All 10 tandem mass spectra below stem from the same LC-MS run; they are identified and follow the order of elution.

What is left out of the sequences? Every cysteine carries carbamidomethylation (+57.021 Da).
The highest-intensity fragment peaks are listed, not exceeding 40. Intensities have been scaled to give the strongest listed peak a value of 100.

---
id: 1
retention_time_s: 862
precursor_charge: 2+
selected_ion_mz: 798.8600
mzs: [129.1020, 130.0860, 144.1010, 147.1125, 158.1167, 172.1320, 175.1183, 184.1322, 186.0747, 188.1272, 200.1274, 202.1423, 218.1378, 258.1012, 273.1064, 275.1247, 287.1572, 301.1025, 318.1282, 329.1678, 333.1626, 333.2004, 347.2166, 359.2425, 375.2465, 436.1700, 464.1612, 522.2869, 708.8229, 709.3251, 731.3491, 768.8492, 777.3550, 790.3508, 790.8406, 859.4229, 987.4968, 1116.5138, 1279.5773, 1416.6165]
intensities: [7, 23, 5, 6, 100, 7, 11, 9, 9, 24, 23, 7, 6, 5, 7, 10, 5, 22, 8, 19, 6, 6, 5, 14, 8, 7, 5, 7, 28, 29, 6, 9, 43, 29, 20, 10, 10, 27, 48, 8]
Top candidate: (carb)-HHYEQQQEDLAR (99%)
Chemical formula: C66H97N23O24 | Calculated mass: 1595.7077 Da | Share of listed intensity explained: 36% | Measured neutral mass: 1595.705 Da | Order not fixed by the main ion series: Q7-D9, L10-A11
Peak assignments:
- 1279.5773: y10
- 709.3251: y11++ isotope
- 790.3508: precursor-NH3++
- 708.8229: y11++
- 1116.5138: y9
- 359.2425: y3
- 175.1183: y1
- 987.4968: y8
- 859.4229: y7
- 1416.6165: y11
- 318.1282: b2
- 731.3491: y6

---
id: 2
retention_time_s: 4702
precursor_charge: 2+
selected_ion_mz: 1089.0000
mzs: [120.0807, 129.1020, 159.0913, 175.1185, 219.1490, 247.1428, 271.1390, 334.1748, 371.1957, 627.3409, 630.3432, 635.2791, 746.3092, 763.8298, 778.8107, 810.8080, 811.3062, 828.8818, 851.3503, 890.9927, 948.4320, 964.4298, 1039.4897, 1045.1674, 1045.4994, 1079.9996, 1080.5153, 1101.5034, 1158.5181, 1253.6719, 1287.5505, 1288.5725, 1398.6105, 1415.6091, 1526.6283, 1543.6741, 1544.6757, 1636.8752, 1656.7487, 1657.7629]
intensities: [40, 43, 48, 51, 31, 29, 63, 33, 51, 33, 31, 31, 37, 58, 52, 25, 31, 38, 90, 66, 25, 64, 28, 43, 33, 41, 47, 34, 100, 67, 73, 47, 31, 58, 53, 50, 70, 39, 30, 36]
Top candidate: VFSWLQQEGHLSEEEMAR as its M+1 isotope (90%)
Chemical formula: C95H142N26O31S | Calculated mass: 2175.0055 Da | Share of listed intensity explained: 61% | Measured neutral mass: 2175.985 Da (M+1 peak) | Order not fixed by the main ion series: V1-F2, S12-E13, E14-A17
Peak assignments:
- 1158.5181: y10
- 851.3503: y7
- 1287.5505: y11
- 1544.6757: y13 isotope
- 964.4298: y8
- 1415.6091: y12
- 763.8298: y13-NH3++
- 1526.6283: y13-NH3
- 175.1185: y1
- 1543.6741: y13
- 159.0913: immonium W
- 1079.9996: precursor-NH3++
- 120.0807: immonium F
- 828.8818: y14++
- 746.3092: y6-H2O
- 1657.7629: y14 isotope
- 1101.5034: y9
- 334.1748: b3
- 219.1490: a2
- 1398.6105: y12-NH3
- 635.2791: y5
- 1656.7487: y14
- 247.1428: b2

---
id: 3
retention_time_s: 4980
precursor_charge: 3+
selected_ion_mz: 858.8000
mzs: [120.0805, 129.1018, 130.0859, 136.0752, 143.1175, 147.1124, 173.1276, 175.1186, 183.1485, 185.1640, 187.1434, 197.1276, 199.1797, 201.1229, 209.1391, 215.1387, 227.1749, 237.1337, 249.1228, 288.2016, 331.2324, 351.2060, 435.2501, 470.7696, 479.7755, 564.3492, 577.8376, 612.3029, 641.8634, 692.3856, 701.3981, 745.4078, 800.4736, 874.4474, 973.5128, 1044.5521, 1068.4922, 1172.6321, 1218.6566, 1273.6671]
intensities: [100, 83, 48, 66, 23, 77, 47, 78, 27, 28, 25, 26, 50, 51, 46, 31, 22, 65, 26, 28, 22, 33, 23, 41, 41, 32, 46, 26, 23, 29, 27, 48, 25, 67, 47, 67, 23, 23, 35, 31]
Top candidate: HVITLHVSALTQTQAVEGEIDLAK as its M+1 isotope (90%)
Chemical formula: C113H189N31O37 | Calculated mass: 2572.3861 Da | Share of listed intensity explained: 66% | Measured neutral mass: 2573.378 Da (M+1 peak) | Order not fixed by the main ion series: I3-L5, S8-A9, L10-Q12, T13-Q14, G18-D21, L22-A23
Peak assignments:
- 129.1018: y1-H2O
- 147.1124: y1
- 874.4474: y8
- 1044.5521: y10
- 237.1337: b2
- 201.1229: y2-NH3
- 130.0859: y1-NH3
- 745.4078: y7
- 973.5128: y9
- 209.1391: a2
- 577.8376: b11-H2O++
- 479.7755: b9++
- 470.7696: b9-H2O++
- 1218.6566: y23++
- 351.2060: b6++
- 564.3492: b5
- 215.1387: int IT
- 1273.6671: y12
- 692.3856: b13-H2O++
- 701.3981: b6
- 197.1276: int IT-H2O
- 187.1434: int IT-CO
- 800.4736: b7
- 641.8634: b12-H2O++
- 435.2501: b8-H2O++
- 331.2324: y3

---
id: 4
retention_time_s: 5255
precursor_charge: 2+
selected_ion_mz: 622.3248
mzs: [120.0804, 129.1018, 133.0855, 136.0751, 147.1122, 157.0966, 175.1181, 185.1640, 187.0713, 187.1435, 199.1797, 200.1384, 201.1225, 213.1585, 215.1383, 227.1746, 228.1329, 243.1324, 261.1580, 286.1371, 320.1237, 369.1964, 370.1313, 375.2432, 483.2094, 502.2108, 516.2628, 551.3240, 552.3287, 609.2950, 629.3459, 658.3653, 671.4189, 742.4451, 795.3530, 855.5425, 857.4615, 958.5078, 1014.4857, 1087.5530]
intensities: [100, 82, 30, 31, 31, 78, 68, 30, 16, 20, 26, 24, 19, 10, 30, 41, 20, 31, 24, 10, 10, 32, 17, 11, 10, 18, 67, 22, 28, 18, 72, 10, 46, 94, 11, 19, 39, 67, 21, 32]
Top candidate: (carb)-LETDILFGHR (99%)
Chemical formula: C55H86N16O17 | Calculated mass: 1242.6357 Da | Share of listed intensity explained: 62% | Measured neutral mass: 1242.635 Da | Order not fixed by the main ion series: G8-H9
Peak assignments:
- 120.0804: immonium F
- 742.4451: y6
- 129.1018: a1
- 157.0966: b1
- 629.3459: y5
- 175.1181: y1
- 516.2628: y4
- 958.5078: y8
- 227.1746: int IL
- 857.4615: y7
- 1087.5530: y9
- 369.1964: y3
- 199.1797: int IL-CO
- 261.1580: int LF
- 502.2108: b4
- 286.1371: b2

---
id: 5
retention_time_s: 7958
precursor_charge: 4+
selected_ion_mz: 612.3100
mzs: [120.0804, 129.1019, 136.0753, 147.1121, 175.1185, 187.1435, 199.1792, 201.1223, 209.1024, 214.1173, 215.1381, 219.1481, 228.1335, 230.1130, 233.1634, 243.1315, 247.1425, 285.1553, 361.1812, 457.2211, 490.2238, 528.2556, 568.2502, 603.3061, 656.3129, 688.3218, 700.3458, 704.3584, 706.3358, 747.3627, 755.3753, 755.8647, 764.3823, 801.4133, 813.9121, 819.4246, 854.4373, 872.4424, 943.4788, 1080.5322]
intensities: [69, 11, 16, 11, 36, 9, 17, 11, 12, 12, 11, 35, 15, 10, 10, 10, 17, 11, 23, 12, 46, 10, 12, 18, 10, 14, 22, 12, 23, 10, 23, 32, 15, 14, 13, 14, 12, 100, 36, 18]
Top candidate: VFTTQELVQAFTHAPATLEADR as its M+1 isotope (90%)
Chemical formula: C109H169N29O35 | Calculated mass: 2444.2336 Da | Share of listed intensity explained: 82% | Measured neutral mass: 2445.211 Da (M+1 peak) | Order not fixed by the main ion series: V1-F2, T3-E6, A10-T12, P15-A16, A20-D21
Peak assignments:
- 872.4424: y8
- 120.0804: immonium F
- 490.2238: y4
- 175.1185: y1
- 943.4788: y9
- 219.1481: a2
- 755.8647: y14-NH3++
- 361.1812: y3
- 755.3753: y14-H2O++
- 706.3358: b6
- 700.3458: y13++
- 1080.5322: y10
- 603.3061: y5
- 247.1425: b2
- 764.3823: y14++
- 228.1335: int VQ
- 819.4246: b7
- 801.4133: b7-H2O
- 688.3218: b6-H2O
- 813.9121: y15++
- 209.1024: int HA
- 854.4373: y8-H2O
- 704.3584: y6
- 215.1381: int TL
- 656.3129: y12-NH3++
- 243.1315: int EL
- 230.1130: int TQ
- 187.1435: int TL-CO

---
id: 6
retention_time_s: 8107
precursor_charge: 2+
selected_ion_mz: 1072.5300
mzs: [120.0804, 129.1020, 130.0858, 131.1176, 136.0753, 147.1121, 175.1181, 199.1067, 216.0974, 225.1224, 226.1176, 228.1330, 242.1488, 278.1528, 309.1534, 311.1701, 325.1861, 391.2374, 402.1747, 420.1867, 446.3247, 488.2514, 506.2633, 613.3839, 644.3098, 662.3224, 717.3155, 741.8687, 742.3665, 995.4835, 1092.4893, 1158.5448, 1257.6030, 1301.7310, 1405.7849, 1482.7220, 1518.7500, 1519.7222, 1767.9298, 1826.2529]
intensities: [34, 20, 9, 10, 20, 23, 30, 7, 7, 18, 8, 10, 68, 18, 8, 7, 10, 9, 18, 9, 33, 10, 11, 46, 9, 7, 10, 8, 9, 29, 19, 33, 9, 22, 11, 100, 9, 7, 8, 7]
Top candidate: LQFGSQPQVYNDFLDIMK as its M+1 isotope (90%)
Chemical formula: C98H147N23O29S | Calculated mass: 2142.0456 Da | Share of listed intensity explained: 65% | Measured neutral mass: 2143.045 Da (M+1 peak) | Order not fixed by the main ion series: L1-Q2, F3-Q6, P7-Q8, N11-L14
Peak assignments:
- 1482.7220: y12
- 242.1488: b2
- 120.0804: immonium F
- 1158.5448: y9
- 995.4835: y8
- 147.1121: y1
- 129.1020: y1-H2O
- 136.0753: immonium Y
- 225.1224: b2-NH3
- 278.1528: y2
- 506.2633: y4
- 228.1330: int QV
- 488.2514: y4-H2O
- 717.3155: int PQVYND
- 325.1861: int PQV
- 420.1867: int QFGS
- 130.0858: y1-NH3
- 1257.6030: y10
- 742.3665: y12++ isotope
- 391.2374: y3
- 226.1176: int QP
- 741.8687: y12++
- 216.0974: int SQ

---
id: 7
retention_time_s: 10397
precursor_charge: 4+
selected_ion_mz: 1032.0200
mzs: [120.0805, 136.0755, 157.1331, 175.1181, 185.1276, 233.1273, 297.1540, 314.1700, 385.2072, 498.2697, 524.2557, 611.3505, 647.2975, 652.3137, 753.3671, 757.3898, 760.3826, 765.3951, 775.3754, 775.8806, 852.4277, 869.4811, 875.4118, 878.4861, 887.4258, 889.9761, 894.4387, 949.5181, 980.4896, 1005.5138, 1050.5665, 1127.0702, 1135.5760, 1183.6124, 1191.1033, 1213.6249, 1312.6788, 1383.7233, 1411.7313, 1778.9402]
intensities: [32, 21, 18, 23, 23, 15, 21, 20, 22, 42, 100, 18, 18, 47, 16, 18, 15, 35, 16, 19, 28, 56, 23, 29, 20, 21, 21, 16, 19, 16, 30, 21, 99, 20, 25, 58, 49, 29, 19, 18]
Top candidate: ALEAFDLDPAQWGVNVQPYSGSPANLAVYTALLQPHDR as its M+1 isotope (85%)
Chemical formula: C187H279N49O57 | Calculated mass: 4123.0439 Da | Share of listed intensity explained: 69% | Measured neutral mass: 4124.051 Da (M+1 peak) | Order not fixed by the main ion series: A1-L2, F5-D6, P9-Q17, P18-Y19, S20-S22, P23-L26, A27-V28, P35-D37
Peak assignments:
- 524.2557: y4
- 1135.5760: y21++
- 1213.6249: y10
- 652.3137: y5
- 765.3951: y6
- 120.0805: immonium F
- 1050.5665: y9
- 1383.7233: y12
- 878.4861: y7
- 1191.1033: y22-NH3++
- 875.4118: b8
- 185.1276: b2
- 175.1181: y1
- 385.2072: b4
- 1127.0702: y21-NH3++
- 889.9761: y16++
- 297.1540: int PAQ
- 136.0755: immonium Y
- 314.1700: b3
- 1778.9402: y16
- 647.2975: b6
- 757.3898: y21+++
- 157.1331: a2
- 1005.5138: y19++
- 949.5181: y8
- 760.3826: b7

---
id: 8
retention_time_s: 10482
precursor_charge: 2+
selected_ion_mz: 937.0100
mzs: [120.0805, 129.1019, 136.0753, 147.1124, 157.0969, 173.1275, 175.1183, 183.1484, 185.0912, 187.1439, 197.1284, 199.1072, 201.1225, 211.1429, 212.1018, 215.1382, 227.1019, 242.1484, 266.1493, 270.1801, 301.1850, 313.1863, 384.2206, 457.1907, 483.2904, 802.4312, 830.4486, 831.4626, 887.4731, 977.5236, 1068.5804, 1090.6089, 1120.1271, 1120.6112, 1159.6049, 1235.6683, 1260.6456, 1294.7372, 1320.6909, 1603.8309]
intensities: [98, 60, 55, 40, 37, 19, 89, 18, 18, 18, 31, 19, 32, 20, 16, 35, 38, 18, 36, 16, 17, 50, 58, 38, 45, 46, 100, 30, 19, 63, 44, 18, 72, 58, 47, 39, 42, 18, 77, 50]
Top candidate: (carb)-LLPSVTELFPEFRPGK (99%)
Chemical formula: C88H137N21O24 | Calculated mass: 1872.0145 Da | Share of listed intensity explained: 38% | Measured neutral mass: 1872.005 Da | Order not fixed by the main ion series: P3-V5, T6-E7, P10-R13, P14-G15
Peak assignments:
- 830.4486: y7
- 120.0805: immonium F
- 1320.6909: y11
- 977.5236: y8
- 129.1019: a1
- 1603.8309: y14
- 802.4312: y14++
- 147.1124: y1
- 157.0969: b1
- 1090.6089: y9
- 301.1850: y3
- 270.1801: b2

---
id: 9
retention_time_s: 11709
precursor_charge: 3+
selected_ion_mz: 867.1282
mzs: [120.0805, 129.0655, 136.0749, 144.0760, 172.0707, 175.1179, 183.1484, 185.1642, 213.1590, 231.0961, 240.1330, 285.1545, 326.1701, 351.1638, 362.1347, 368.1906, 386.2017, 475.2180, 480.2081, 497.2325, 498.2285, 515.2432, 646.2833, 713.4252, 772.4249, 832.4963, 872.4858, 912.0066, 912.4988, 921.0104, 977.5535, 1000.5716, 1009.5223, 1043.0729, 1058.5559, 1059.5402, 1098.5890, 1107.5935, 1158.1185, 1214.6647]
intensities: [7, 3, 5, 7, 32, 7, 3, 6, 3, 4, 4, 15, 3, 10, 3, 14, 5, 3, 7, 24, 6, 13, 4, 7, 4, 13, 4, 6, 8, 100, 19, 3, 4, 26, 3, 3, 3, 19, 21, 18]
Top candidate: (carb)-QLTEMLPSILNQLGADSLTSLRR (90%)
Chemical formula: C110H191N33O37S | Calculated mass: 2598.3799 Da | Share of listed intensity explained: 84% | Measured neutral mass: 2598.363 Da | Order not fixed by the main ion series: S8-I9, L10-D16, S17-R22
Peak assignments:
- 921.0104: y17++
- 172.0707: b1
- 1043.0729: y19++
- 497.2325: b4-H2O
- 1158.1185: y21++
- 1107.5935: y20++
- 977.5535: y18++
- 1214.6647: y22++
- 285.1545: b2
- 368.1906: b3-H2O
- 832.4963: y7
- 515.2432: b4
- 912.4988: y17-NH3++
- 175.1179: y1
- 144.0760: a1
- 912.0066: y17-H2O++
- 386.2017: b3
- 646.2833: b5
- 772.4249: y14++
- 872.4858: y16++
- 231.0961: int TE
- 362.1347: int TEM
- 1058.5559: y10-NH3
- 129.0655: int GA
- 475.2180: int LTEM
- 1098.5890: y20-H2O++

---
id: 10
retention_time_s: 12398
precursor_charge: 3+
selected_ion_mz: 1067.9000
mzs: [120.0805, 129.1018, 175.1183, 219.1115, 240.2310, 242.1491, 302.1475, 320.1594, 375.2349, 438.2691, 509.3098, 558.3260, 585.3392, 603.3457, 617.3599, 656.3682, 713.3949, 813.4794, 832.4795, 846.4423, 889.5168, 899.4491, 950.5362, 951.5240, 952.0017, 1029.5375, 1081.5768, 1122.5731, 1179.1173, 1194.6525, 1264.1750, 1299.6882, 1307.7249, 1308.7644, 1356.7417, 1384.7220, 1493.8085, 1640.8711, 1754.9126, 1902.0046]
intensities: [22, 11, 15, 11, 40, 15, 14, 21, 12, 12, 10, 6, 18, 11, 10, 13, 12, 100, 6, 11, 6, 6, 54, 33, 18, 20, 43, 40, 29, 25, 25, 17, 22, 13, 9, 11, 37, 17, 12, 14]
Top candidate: AFTLGLAGLLGEGVFNFGELLMHPVLESLR as its M+1 isotope (90%)
Chemical formula: C149H234N36O40S | Calculated mass: 3199.7104 Da | Share of listed intensity explained: 75% | Measured neutral mass: 3200.678 Da (M+1 peak) | Order not fixed by the main ion series: A1-F2, G5-L6, G8-L9, G11-E12, G13-V14, G18-L20, P24-V25, L26-E27, S28-L29
Peak assignments:
- 813.4794: y7
- 950.5362: y8
- 1081.5768: y9
- 1122.5731: y20++
- 1493.8085: y13
- 1179.1173: y21++
- 1194.6525: y10
- 1264.1750: y23++
- 120.0805: immonium F
- 320.1594: b3
- 1029.5375: y18++
- 585.3392: b6-H2O
- 1299.6882: y24++
- 1640.8711: y14
- 175.1183: y1
- 242.1491: int GLA
- 1902.0046: y16
- 302.1475: b3-H2O
- 656.3682: b7-H2O
- 713.3949: b8-H2O
- 1754.9126: y15
- 375.2349: y3
- 1384.7220: y26++
- 603.3457: b6
- 219.1115: b2
- 617.3599: y5

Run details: The sample was taken from Homo sapiens. Sample details: run type: fraction series; strain: HEK293; material: cells; dose: 1 mg peptide; fraction: 02. Protease used: trypsin. How were the ions fragmented? By HCD.